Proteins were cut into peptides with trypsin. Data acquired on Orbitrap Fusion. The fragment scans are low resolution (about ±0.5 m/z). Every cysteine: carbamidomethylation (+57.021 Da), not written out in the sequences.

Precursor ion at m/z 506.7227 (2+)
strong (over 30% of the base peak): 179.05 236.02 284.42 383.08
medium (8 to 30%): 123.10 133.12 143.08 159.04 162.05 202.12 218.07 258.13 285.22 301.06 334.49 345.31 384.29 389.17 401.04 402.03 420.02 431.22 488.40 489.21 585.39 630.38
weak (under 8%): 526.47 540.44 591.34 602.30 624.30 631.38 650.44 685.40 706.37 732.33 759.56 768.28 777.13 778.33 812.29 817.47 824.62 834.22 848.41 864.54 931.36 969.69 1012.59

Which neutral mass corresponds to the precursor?
The expression (m/z − 1.00728) × 2 evaluates to 1011.431 Da.

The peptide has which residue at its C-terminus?
Cysteine, C.

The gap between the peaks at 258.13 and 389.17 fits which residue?
Spacing 131.04 -> methionine (M), residue mass 131.04.

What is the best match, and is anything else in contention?
WAMLGAFGC
Conf.: 98%

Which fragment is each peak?
236.02 is y2, 179.05 is y1, 383.08 is y3, 258.13 is b2, 630.38 is b6, 389.17 is b3, 162.05 is y1-17, 218.07 is y2-18, 631.38 is b6 13C, 602.30 is a6, 624.30 is y6

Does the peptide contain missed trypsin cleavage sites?
Missed cleavages: none.

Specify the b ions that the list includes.
b2, b3 and b6.

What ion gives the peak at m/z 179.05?
m/z 179.05 is identified as y1, representing the last residue (C), charge 1+.